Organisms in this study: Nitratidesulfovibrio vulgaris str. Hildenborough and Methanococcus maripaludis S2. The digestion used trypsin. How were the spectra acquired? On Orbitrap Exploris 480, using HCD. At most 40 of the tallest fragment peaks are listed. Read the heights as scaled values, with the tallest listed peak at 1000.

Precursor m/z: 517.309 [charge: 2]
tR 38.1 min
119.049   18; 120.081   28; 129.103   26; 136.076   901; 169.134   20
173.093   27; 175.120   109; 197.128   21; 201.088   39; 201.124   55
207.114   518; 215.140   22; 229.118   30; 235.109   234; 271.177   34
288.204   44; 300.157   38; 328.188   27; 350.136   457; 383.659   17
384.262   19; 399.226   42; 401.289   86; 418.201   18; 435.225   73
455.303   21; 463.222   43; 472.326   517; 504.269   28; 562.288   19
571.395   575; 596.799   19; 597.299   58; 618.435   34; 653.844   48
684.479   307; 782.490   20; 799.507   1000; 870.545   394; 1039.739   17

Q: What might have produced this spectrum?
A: YADLVALLR [secure]

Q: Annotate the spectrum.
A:
799.507 y_7
136.076 imm Y
571.395 y_5
207.114 a_2
472.326 y_4
350.136 b_3
870.545 y_8
684.479 y_6
235.109 b_2
175.120 y_1
401.289 y_3
435.225 a_4
201.124 int(DL-CO)
288.204 y_2
463.222 b_4
399.226 int(ADLV)
300.157 int(ADL)
271.177 y_2-NH3
229.118 int(DL)
328.188 int(DLV)
455.303 y_4-NH3
384.262 y_3-NH3
562.288 b_5